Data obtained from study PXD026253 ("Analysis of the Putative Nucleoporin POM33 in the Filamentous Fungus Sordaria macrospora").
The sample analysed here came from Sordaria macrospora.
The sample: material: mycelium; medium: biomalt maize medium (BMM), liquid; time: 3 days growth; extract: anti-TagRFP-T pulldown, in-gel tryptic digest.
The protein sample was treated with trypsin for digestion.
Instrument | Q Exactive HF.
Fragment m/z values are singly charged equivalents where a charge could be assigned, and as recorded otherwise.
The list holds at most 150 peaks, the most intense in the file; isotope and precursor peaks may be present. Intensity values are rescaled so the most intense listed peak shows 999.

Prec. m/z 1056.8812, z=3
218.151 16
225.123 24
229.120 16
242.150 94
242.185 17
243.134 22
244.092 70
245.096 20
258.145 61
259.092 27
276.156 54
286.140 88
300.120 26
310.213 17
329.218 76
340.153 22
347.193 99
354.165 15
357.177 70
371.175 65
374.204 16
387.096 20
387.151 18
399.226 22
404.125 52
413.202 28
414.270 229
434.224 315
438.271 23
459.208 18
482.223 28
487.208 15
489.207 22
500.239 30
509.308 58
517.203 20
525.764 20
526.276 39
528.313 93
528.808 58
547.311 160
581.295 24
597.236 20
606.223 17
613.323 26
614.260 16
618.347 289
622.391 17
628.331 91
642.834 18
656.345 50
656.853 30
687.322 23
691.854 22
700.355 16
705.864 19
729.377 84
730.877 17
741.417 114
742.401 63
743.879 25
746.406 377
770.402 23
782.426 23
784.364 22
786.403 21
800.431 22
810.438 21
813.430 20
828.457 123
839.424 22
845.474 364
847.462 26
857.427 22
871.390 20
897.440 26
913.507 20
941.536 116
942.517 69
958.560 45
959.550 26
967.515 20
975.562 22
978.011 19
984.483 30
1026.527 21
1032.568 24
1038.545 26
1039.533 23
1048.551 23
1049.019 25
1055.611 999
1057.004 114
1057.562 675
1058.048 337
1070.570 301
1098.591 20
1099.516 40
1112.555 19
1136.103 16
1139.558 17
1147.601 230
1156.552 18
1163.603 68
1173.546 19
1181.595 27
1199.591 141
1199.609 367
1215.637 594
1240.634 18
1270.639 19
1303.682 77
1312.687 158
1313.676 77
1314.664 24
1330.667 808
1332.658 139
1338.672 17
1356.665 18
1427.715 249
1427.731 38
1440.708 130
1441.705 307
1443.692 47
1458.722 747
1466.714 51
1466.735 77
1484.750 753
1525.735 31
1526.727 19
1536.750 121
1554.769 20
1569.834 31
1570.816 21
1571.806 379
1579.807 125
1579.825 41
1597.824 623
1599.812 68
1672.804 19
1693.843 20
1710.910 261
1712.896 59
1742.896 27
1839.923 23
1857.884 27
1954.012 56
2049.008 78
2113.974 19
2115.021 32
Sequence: KLSPSDLSLEELDGLLQDC[+57.0215]PIVQALSAEK, 99%
Mods: carbamidomethylation on C19 | Formula: C137H230N34O49S | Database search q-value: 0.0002 | Source protein: Uncharacterized protein (SMACR_00972, A0A8S8ZHI4) | Residues: 39-67
Peak assignments:
- internal-LE-H2O, 225.123
- internal-DL, 229.120
- internal-LQ, 242.150
- b2, 242.185
- internal-LE, 243.134
- internal-QD, 244.092
- internal-QD 13C, 245.096
- y2-H2O, 258.145
- internal-EE, 259.092
- y2, 276.156
- internal-LDG, 286.140
- internal-PSD, 300.120
- internal-PIV, 310.213
- b3, 329.218
- y3, 347.193
- internal-LQD, 357.177
- internal-C[+57.0215]PI, 371.175
- internal-SPSD, 387.151
- internal-LDGL, 399.226
- internal-QDC[+57.0215], 404.125
- internal-PSDL, 413.202
- y4, 434.224
- internal-PIVQ, 438.271
- internal-SLEE, 459.208
- internal-PSDLS, 500.239
- internal-PIVQA, 509.308
- y10 2+, 528.313
- y5, 547.311
- internal-PSDLSL, 613.323
- y6, 618.347
- internal-PIVQAL, 622.391
- b6, 628.331
- b13-NH3 2+, 705.864
- y7-NH3, 729.377
- b7, 741.417
- y7, 746.406
- y14 2+, 786.403
- b8-H2O, 810.438
- b8, 828.457
- y8, 845.474
- b16-NH3 2+, 847.462
- b9, 941.536
- y9, 958.560
- b19-NH3 2+, 1049.019
- b10, 1070.570
- b11-H2O, 1181.595
- b11, 1199.609
- y11, 1215.637
- b12, 1312.687
- y12, 1330.667
- b13, 1427.731
- y13-H2O, 1440.708
- y13-NH3, 1441.705
- y13, 1458.722
- b14-H2O, 1466.735
- b14, 1484.750
- y14-NH3, 1554.769
- a15, 1569.834
- y14, 1571.806
- b15-H2O, 1579.825
- b15, 1597.824
- b16, 1710.910
- y17-NH3, 1839.923
- b18, 1954.012